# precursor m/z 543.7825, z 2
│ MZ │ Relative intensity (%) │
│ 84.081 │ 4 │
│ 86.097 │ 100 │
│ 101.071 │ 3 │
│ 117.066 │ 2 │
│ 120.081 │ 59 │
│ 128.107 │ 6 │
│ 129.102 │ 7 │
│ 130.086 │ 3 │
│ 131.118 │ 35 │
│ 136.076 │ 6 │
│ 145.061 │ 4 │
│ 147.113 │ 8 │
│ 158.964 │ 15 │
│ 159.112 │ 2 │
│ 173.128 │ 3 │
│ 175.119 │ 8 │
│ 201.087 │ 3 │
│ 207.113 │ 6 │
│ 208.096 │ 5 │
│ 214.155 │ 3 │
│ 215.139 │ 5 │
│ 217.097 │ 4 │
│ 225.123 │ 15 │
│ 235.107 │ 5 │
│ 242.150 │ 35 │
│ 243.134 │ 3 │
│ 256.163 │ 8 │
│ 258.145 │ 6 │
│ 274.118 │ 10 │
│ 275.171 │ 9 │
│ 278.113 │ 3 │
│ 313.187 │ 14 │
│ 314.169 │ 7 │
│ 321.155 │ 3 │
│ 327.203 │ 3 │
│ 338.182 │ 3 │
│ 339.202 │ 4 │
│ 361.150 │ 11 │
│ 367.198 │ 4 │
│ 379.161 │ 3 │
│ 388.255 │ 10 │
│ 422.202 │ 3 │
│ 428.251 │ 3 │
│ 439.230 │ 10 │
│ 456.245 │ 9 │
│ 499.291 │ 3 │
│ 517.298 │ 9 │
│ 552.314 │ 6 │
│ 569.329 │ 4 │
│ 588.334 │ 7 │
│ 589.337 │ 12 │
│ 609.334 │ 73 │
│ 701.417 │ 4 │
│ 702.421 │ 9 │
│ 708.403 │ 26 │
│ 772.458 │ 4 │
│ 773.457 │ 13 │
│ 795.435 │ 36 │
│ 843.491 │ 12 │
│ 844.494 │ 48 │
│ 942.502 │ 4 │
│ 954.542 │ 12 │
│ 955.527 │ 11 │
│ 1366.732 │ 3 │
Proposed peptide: GSFSVGITYR
ID confidence: very high
Intensity explained: 51%
Fragment ions: Imm-L/I 86.097, a2 117.066, Imm-F 120.081, Imm-Y 136.076, b2 145.061, y1 175.119, int. SF-CO 207.113, int. IT 215.139, int. SF-H2O 217.097, int. SF 235.107, b3-H2O 274.118, y2-NH3 321.155, y2 338.182, b4-H2O 361.150, b4 379.161, y3-NH3 422.202, y3 439.230, y4 552.314, y5 609.334, y6 708.403, y7 795.435, y8 942.502

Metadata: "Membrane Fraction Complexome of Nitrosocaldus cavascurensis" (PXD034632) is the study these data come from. Taxonomy: Candidatus Nitrosocaldus cavascurensis. Sample conditions: material: cell membrane fraction; medium: freshwater medium with 1 mM ammonium chloride and 1 mM pyruvate; setting: bioreactor batch culture at 68 °C, pH 7.0; extract: n-dodecyl-beta-D-maltoside solubilized membrane proteins, blue-native PAGE gel bands. Proteolytic enzyme: trypsin. Acquired on Q Exactive HF. Where isotope peaks gave a fragment's charge, it was converted to its singly charged m/z.